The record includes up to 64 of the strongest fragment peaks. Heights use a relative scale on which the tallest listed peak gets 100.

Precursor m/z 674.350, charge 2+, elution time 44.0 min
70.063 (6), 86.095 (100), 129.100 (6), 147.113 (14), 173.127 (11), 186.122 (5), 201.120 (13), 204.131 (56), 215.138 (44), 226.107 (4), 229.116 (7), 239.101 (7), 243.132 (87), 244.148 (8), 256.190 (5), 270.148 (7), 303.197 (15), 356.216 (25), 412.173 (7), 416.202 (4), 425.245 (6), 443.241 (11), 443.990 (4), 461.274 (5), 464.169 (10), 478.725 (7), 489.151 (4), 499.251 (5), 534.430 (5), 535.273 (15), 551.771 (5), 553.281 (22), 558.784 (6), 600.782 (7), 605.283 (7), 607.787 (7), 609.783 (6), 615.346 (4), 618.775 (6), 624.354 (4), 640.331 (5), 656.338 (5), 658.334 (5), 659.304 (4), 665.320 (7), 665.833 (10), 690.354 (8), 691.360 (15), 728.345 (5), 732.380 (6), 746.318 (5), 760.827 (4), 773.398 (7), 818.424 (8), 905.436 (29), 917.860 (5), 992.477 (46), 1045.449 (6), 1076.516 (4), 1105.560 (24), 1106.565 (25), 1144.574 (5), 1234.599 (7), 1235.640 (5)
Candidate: unassigned
Measured neutral mass: 1346.685 Da

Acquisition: The origin of the sample is Morus alba. The protease here was trypsin. The peptide ions were fragmented by CID; the mass spectrometer was 6550 iFunnel Q-TOF LC/MS.